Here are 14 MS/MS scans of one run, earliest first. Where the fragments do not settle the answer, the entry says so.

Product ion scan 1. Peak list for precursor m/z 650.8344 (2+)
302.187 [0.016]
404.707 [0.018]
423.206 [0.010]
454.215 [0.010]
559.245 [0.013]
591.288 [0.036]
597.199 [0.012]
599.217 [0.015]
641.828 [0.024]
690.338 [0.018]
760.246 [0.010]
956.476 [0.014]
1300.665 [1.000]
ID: FPARDPEAAAAGK (0.60)
Identified fragments: 1300.665 parent; 641.828 parent-H2O++

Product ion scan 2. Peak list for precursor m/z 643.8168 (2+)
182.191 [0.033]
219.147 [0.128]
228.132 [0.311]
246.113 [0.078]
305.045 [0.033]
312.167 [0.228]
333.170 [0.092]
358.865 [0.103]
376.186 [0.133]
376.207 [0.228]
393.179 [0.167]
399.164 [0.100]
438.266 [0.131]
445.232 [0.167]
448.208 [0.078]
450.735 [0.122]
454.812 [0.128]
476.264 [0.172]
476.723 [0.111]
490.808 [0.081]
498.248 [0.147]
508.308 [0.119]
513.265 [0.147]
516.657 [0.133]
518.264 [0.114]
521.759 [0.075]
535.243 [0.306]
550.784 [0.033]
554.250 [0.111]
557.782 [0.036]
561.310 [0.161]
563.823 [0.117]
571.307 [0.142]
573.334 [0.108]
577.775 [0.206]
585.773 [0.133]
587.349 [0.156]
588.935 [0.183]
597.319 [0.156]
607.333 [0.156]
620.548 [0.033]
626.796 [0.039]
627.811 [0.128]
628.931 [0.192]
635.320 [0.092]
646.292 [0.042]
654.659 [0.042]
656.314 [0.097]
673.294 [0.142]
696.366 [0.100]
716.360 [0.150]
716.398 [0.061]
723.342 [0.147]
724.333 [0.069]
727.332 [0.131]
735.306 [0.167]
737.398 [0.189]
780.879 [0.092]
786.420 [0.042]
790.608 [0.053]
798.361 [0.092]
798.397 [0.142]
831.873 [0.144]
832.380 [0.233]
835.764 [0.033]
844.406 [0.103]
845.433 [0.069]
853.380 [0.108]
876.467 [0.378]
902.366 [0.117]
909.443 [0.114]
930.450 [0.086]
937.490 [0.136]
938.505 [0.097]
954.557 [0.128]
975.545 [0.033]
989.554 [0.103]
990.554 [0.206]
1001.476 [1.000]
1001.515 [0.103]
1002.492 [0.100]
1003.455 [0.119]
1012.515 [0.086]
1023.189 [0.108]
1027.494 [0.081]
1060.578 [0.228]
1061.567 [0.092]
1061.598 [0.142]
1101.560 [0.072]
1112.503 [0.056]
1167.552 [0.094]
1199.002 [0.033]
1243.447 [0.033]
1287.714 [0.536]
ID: WVASM[Oxidation]VADVHR (0.90)
Mass error: -3.6 ppm
Organism: Caulobacter vibrioides
Identified fragments: 1001.476 y9; 597.319 y5; 937.490 y9-CH4SO; 696.366 y6; 930.450 y8; 1112.503 b10; 550.784 y10++

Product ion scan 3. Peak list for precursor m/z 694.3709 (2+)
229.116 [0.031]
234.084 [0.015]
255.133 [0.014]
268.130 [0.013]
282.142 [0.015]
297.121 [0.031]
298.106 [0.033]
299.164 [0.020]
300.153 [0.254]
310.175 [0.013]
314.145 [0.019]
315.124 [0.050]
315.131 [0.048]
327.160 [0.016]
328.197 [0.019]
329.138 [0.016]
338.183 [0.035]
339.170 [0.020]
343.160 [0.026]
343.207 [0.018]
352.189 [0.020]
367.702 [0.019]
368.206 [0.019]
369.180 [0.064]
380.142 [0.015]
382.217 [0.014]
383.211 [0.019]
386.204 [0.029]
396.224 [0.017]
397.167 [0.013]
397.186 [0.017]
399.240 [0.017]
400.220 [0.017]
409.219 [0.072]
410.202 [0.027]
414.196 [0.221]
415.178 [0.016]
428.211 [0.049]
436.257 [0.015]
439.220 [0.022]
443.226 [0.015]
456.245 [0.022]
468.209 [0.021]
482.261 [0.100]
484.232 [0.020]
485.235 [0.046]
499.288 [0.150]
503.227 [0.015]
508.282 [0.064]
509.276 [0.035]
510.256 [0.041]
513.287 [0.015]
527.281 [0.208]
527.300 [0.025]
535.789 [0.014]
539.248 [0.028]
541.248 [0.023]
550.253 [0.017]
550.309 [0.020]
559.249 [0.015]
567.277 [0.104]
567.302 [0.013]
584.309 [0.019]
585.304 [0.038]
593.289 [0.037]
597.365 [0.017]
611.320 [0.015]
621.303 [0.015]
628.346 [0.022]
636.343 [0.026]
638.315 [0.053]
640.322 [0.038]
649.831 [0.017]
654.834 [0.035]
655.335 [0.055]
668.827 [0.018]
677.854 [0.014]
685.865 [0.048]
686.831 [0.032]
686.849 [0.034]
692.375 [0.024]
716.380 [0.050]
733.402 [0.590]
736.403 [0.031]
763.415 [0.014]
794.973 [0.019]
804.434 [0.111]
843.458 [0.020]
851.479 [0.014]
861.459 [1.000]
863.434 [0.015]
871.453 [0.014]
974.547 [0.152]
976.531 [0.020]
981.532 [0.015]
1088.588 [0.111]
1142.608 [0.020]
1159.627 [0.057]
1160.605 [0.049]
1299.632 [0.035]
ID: VEANIGAPQVAYR (0.99)
Mass error: +1.2 ppm
Organism: Caulobacter vibrioides
Identified fragments: 861.459 y8; 733.402 y6; 300.153 b3; 414.196 b4; 527.281 b5; 974.547 y9; 499.288 a5; 1088.588 y10; 804.434 y7; 567.277 b6-NH3; 409.219 y3; 508.282 y4; 1159.627 y11; 655.335 b7; 638.315 b7-NH3; 716.380 y6-NH3; 428.211 int EANI; 315.131 int EAN; 685.865 parent-NH3++; 510.256 b5-NH3; 338.183 y2; 509.276 b5-H2O; 297.121 int EAN-H2O; 229.116 b2; 386.204 a4; 636.343 y5; 1142.608 y11-NH3; 584.309 b6; 396.224 int APQV; 282.142 b3-H2O; 863.434 b9-NH3; 397.167 b4-NH3

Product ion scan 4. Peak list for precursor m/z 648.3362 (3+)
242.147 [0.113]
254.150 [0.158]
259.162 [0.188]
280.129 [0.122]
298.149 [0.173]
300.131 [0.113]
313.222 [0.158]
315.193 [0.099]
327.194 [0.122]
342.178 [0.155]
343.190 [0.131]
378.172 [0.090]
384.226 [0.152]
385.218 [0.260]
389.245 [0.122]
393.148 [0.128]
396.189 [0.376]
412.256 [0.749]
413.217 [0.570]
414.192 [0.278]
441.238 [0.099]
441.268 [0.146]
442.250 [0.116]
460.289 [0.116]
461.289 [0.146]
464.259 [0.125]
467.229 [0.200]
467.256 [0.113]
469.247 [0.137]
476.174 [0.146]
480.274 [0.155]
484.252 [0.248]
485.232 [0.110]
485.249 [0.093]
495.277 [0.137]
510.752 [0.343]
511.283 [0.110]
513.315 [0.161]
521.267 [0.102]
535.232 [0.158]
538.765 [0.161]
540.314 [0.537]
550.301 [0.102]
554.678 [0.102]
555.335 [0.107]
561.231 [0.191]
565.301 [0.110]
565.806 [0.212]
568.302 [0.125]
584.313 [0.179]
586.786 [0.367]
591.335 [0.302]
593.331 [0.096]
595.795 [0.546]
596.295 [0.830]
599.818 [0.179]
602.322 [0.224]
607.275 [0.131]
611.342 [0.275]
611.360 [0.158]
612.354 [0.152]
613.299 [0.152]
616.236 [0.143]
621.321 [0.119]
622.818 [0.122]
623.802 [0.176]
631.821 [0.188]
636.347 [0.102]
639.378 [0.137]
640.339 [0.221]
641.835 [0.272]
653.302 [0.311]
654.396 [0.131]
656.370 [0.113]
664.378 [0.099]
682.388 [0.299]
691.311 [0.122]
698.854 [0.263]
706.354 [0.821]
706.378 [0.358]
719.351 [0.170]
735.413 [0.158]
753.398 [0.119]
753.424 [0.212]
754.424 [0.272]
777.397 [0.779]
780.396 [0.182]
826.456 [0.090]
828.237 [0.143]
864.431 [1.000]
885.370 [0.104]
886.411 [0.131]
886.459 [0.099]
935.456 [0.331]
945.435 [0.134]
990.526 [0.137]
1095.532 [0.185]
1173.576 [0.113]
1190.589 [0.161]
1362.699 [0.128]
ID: AAGAAAVAVAPGTASADMATIR (0.98)
Mass error: -3.8 ppm
Organism: Caulobacter vibrioides
Identified fragments: 864.431 y8; 706.354 y6; 777.397 y7; 413.217 b6; 595.795 y12++; 586.786 y12-H2O++; 935.456 y9; 591.335 y5; 682.388 b9; 385.218 a6; 753.424 b10; 538.765 y11-NH3++; 1190.589 y12; 735.413 b10-H2O; 342.178 b5; 990.526 b13-H2O; 654.396 a9; 389.245 y3; 460.289 y4; 1173.576 y12-NH3; 565.301 b8-H2O; 664.378 b9-H2O

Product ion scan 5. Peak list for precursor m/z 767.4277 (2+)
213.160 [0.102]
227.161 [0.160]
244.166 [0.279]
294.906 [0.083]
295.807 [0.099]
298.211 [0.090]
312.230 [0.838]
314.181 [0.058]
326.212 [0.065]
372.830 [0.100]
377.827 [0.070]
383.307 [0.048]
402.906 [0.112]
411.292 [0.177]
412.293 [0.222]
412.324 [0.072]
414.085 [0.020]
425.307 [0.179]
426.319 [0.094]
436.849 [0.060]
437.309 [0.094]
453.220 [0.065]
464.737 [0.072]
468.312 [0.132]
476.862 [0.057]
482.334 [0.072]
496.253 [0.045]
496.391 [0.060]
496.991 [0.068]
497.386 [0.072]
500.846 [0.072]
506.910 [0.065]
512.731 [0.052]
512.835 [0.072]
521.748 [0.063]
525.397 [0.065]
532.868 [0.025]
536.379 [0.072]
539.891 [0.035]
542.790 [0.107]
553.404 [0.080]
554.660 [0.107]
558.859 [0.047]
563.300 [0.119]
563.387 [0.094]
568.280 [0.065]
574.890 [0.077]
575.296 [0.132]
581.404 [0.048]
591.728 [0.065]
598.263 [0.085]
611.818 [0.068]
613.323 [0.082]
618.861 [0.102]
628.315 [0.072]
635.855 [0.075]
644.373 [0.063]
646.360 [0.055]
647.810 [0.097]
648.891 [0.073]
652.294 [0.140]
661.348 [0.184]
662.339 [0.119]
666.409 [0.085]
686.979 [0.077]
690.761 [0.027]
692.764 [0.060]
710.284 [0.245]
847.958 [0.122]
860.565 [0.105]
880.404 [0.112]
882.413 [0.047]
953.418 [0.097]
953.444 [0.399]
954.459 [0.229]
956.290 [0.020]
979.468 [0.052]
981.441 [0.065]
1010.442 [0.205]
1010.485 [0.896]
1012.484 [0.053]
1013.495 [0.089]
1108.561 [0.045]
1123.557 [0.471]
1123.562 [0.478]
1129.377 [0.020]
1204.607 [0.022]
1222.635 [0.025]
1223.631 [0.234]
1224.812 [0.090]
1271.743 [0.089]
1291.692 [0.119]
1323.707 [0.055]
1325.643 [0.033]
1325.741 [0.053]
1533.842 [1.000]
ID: LVVVIGPC[Carbamidomethyl]SIHDPK (0.99)
Mass error: +1.5 ppm
Organism: Caulobacter vibrioides
Identified fragments: 1533.842 parent; 1010.485 y9; 312.230 b3; 1123.557 y10; 953.444 y8; 244.166 y2; 661.348 y12++; 411.292 b4; 213.160 b2; 563.387 b6-H2O; 298.211 int VVV; 611.818 y11++; 581.404 b6; 496.253 y4; 1222.635 y11; 1204.607 y11-H2O

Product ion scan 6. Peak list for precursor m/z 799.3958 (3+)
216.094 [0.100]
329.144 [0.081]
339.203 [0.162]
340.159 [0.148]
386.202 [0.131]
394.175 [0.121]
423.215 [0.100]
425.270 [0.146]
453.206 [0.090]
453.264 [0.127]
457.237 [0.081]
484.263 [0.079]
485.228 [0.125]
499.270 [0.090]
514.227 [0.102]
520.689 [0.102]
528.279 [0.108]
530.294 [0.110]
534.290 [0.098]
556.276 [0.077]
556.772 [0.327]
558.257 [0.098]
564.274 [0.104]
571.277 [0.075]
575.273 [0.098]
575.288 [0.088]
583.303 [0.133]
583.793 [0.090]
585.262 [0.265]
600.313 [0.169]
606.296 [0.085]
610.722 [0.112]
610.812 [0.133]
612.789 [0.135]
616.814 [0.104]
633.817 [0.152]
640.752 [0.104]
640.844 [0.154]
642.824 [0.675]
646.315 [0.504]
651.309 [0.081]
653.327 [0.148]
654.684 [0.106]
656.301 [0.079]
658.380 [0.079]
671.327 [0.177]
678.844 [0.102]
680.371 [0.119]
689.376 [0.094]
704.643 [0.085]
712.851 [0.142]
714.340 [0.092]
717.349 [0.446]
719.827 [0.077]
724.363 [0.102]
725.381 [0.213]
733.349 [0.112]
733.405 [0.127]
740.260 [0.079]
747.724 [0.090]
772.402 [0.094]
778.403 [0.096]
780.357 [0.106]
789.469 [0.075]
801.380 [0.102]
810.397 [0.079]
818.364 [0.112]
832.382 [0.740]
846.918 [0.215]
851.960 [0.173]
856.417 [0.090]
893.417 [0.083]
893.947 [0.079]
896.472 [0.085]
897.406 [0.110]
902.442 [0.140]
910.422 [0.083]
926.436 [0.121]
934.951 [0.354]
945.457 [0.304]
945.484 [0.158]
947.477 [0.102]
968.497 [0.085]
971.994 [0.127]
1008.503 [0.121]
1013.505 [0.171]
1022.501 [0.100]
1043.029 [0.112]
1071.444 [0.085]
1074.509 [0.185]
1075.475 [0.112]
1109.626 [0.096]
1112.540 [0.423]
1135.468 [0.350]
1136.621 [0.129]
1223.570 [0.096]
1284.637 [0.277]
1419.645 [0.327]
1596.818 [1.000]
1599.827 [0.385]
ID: TNVAAAAEAGANAPLEIDAAAEEAR (0.99)
Mass error: +1.7 ppm
Organism: Caulobacter vibrioides
Identified fragments: 832.382 y8; 642.824 y12++; 646.315 y6; 717.349 y7; 1112.540 b13; 934.951 y19++; 945.457 y9; 1284.637 y12; 1074.509 y10; 633.817 y12-H2O++; 386.202 b4; 926.436 y19-NH3++; 528.279 b6; 216.094 b2; 558.257 y5-NH3; 575.273 y5; 856.417 b10; 910.422 b11-NH3; 329.144 int AEAG; 457.237 b5

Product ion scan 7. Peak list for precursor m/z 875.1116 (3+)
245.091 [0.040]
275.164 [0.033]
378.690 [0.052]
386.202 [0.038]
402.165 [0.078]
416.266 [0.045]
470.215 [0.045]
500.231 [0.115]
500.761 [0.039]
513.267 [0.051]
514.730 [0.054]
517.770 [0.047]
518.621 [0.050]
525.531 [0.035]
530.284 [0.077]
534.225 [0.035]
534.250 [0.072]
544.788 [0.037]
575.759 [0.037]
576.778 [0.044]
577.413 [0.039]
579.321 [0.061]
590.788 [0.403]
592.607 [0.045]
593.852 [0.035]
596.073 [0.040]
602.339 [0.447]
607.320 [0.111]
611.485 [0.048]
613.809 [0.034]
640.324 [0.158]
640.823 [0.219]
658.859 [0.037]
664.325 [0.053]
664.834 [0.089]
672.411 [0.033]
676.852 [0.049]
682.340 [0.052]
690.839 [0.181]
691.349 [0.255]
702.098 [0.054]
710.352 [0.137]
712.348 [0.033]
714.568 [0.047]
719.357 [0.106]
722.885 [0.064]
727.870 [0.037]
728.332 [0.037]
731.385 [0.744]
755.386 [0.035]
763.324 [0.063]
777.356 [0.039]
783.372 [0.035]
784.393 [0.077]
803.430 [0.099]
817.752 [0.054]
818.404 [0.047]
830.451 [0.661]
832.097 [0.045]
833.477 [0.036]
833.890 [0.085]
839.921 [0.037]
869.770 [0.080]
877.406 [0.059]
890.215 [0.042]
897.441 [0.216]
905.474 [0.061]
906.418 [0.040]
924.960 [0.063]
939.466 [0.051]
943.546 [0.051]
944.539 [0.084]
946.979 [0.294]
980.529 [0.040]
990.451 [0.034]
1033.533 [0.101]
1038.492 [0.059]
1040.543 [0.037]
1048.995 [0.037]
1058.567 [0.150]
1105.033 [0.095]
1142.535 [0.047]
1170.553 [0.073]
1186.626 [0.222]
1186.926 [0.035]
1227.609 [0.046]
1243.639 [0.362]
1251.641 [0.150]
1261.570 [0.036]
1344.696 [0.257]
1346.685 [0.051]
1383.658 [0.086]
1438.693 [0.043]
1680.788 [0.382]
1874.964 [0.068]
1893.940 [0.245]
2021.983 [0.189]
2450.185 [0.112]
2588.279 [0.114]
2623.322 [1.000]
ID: LQVEHPVTEM[Oxidation]VTGQDLVEWQLR (0.99)
Mass error: +0.7 ppm
Organism: Caulobacter vibrioides
Identified fragments: 2623.322 parent; 731.385 y5; 830.451 y6; 602.339 y4; 590.788 b10++; 1680.788 b15; 1243.639 y10; 946.979 b17++; 1344.696 y11; 1186.626 y9; 640.823 b11++ isotope; 897.441 b16++; 2021.983 b18; 690.839 b12++; 640.324 b11++; 1058.567 y8; 710.352 b13-H2O++; 607.320 b5; 719.357 b13++; 1033.533 b9; 803.430 b7; 402.165 int TGQD; 1874.964 b17-H2O; 579.321 a5; 664.325 y11-NH3++; 682.340 b12-NH3++; 943.546 y7; 416.266 y3; 386.202 int VTGQ; 1040.543 y8-H2O; 783.372 b14++; 613.809 y10-NH3++

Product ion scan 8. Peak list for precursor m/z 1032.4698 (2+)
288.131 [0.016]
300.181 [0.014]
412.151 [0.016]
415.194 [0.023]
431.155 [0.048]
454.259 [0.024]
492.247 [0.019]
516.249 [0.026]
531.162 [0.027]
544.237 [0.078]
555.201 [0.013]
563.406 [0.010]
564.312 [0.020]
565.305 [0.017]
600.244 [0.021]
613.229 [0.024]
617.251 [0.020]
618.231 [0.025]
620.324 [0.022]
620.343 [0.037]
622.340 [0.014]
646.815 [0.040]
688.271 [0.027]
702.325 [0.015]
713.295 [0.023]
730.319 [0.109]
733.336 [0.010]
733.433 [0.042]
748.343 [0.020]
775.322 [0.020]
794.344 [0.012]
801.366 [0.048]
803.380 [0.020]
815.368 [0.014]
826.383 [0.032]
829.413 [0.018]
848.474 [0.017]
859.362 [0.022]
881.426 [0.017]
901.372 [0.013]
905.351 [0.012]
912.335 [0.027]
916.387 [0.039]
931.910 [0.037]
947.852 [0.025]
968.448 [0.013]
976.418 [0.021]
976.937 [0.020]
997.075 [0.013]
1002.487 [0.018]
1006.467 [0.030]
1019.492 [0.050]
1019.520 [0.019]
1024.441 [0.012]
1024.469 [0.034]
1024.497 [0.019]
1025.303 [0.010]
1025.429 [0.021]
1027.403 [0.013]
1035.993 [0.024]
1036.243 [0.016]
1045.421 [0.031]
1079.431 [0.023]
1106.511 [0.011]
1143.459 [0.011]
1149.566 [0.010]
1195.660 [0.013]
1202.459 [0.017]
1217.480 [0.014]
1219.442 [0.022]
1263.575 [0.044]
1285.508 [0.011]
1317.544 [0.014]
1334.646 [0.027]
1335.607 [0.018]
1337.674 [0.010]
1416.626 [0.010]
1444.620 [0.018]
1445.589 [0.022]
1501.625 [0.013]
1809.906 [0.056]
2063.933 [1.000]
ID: IWDEWADENGDLGPVYGK (0.99)
Mass error: -1.1 ppm
Organism: Caulobacter vibrioides
Identified fragments: 2063.933 parent; 730.319 b5; 544.237 b4; 801.366 b6; 1263.575 y12; 733.433 y7; 916.387 b7; 620.343 y6; 1045.421 b8; 1334.646 y13; 516.249 a4; 415.194 b3; 1019.520 y10; 1002.487 y10-NH3; 1444.620 b12; 702.325 a5; 1027.403 b8-H2O; 1501.625 b13

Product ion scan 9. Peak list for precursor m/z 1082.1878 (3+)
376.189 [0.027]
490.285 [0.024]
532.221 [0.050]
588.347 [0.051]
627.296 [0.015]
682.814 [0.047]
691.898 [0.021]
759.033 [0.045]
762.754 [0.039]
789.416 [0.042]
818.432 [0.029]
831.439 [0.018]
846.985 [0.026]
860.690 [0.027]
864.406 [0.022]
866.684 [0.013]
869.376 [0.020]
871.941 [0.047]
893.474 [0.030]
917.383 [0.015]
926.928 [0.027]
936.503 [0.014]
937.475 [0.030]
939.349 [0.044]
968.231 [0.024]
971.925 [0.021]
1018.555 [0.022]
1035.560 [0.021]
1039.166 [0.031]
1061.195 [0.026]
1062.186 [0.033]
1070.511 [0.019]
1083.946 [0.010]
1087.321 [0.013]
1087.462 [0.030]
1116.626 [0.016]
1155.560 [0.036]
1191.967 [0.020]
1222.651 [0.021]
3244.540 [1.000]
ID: LNDHFPLVVWQTGSGTQSNM[Oxidation]NANEVISNR (0.90)
Mass error: +1.5 ppm
Organism: Caulobacter vibrioides
Identified fragments: 3244.540 parent; 588.347 y5; 682.814 y12++; 376.189 y3; 1018.555 b9-NH3; 1035.560 b9; 831.439 y7; 627.296 b5; 936.503 b8

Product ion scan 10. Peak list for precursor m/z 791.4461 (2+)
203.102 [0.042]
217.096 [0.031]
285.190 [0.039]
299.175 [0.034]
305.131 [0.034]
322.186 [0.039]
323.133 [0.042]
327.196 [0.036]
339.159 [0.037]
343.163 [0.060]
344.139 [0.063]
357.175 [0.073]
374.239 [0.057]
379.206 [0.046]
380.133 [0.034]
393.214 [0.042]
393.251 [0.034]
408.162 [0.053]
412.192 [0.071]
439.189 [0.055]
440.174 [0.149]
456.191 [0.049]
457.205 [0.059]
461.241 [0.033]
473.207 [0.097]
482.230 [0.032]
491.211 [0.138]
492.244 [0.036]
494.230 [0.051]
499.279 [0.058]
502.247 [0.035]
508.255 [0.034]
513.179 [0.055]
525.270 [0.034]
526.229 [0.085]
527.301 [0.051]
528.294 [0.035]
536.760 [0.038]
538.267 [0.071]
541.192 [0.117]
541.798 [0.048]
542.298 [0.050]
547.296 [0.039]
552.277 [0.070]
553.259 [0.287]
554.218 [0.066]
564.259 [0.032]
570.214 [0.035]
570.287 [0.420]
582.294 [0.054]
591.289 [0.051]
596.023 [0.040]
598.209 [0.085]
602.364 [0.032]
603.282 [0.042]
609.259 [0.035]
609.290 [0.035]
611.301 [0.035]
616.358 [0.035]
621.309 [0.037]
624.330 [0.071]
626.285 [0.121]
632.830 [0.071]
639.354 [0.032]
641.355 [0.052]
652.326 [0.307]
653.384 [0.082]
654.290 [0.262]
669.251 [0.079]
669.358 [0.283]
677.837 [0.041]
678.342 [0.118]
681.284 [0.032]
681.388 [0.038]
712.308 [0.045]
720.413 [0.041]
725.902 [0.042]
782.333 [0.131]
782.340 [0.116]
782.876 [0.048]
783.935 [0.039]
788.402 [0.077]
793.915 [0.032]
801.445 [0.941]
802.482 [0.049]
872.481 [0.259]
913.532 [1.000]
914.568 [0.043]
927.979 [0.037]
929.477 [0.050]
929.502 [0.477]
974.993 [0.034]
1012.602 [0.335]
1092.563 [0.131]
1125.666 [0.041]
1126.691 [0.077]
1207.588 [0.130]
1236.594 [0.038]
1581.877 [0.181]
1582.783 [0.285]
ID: AAAENLVPVTLELGGK (0.90)
Mass error: +0.2 ppm
Organism: Caulobacter vibrioides
Identified fragments: 913.532 y9; 570.287 b6; 1012.602 y10; 652.326 b7-NH3; 553.259 b6-NH3; 669.358 b7; 1581.877 parent; 440.174 b5-NH3; 653.384 int PVTLEL; 357.175 int ENL; 552.277 b6-H2O; 343.163 b4; 457.205 b5; 374.239 y4; 439.189 b5-H2O; 720.413 y14++; 1125.666 y11; 616.358 y6
Likely interfering peptide: LDFDYGAPLSDTLR, 2+, precursor 791.89. Ions: 491.211 b4; 782.333 b7; 801.445 y7; 872.481 y8; 929.502 y9; 1092.563 y10; 1207.588 y11

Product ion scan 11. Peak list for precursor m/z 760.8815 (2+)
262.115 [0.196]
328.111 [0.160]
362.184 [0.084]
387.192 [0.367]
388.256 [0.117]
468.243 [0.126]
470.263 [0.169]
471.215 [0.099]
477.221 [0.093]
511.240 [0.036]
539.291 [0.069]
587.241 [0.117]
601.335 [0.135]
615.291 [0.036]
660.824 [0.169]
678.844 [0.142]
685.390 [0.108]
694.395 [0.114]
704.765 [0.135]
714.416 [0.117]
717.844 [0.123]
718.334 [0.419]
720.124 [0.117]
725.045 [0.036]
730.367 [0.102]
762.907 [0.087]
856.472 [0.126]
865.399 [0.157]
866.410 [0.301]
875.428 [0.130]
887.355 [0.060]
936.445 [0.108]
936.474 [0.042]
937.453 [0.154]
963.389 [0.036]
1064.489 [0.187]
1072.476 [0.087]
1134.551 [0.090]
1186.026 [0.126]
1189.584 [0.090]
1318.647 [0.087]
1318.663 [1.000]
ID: TTPSVVAFLEDGER (0.90)
Mass error: -2.2 ppm
Organism: Caulobacter vibrioides
Identified fragments: 1318.663 y12; 718.334 y6; 387.192 b4; 865.399 y7; 601.335 int PSVVAF; 468.243 b5-H2O; 587.241 y5-H2O; 936.445 y8

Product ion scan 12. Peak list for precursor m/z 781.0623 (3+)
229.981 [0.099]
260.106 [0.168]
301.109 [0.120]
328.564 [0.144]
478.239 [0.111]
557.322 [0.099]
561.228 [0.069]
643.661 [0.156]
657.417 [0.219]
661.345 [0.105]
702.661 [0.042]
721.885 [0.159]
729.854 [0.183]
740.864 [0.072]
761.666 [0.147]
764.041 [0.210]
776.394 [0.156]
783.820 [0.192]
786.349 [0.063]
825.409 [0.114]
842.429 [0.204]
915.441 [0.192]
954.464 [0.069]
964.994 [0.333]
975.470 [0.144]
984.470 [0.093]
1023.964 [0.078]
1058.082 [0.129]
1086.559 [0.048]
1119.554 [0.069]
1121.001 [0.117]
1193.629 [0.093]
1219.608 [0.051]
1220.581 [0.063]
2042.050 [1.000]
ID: NNAIVC[Carbamidomethyl]NIGHFDSEIQIAGLR (0.90)
Mass error: +0.3 ppm
Organism: Caulobacter vibrioides
Identified fragments: 2042.050 y18; 964.994 y17++; 657.417 y6; 915.441 y16++; 721.885 y13++; 954.464 b17-H2O++; 786.349 b7

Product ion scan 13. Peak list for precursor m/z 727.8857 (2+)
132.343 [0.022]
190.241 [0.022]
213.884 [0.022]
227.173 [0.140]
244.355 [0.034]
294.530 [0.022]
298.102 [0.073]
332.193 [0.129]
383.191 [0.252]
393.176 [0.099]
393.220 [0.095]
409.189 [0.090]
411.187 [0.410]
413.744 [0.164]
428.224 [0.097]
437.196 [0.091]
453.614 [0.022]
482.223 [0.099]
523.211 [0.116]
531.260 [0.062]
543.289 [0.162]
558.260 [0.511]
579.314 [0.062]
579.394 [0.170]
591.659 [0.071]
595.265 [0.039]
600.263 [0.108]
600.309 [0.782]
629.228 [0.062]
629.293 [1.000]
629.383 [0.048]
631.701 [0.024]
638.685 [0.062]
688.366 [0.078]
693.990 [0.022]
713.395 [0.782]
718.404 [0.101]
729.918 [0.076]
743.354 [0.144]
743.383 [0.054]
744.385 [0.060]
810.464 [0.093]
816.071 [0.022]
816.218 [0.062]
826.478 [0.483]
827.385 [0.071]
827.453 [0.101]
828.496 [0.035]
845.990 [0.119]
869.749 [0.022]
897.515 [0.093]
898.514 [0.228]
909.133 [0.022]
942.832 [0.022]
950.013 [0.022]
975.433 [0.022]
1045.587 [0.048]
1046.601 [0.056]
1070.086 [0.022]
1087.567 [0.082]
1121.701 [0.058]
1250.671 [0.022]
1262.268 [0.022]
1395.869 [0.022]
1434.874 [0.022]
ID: [Gln->pyro-Glu]-QGEIFALLGPNGAGK (0.99)
Mass error: +0.2 ppm
Organism: Caulobacter vibrioides
Identified fragments: 629.293 b6; 600.309 y7; 713.395 y8; 558.260 b5; 826.478 y9; 411.187 b4; 383.191 a4; 413.744 y9++; 543.289 y6; 332.193 y4; 393.176 b4-H2O; 897.515 y10; 298.102 b3

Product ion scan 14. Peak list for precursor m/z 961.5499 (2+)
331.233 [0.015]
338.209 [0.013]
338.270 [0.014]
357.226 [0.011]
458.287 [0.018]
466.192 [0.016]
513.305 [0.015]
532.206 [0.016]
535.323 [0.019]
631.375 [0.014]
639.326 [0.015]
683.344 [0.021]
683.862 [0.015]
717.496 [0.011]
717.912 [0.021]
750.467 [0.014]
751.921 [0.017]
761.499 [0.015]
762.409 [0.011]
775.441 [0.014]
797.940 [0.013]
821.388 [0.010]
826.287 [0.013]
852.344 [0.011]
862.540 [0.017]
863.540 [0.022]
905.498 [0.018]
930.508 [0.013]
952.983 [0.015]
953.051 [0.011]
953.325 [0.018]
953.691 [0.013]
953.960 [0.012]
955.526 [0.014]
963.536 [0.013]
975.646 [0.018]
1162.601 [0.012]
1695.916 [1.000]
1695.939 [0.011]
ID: LLPPLNLTIEEASEAIAK (0.60)
Identified fragments: 1695.916 y16; 535.323 int PPLNL; 862.540 b8; 761.499 b7; 513.305 y5-H2O; 331.233 y3; 631.375 b6-NH3; 953.051 parent-NH3++

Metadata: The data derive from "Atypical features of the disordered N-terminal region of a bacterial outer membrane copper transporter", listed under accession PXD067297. The specimen is from Caulobacter vibrioides NA1000. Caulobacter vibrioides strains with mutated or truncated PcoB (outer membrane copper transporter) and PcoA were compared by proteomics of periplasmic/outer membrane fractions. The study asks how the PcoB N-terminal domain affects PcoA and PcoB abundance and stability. Experimental condition: strain: NA1000; medium: PYE. Peptides were produced with trypsin as the protease. Analysis was carried out on timsTOF Pro.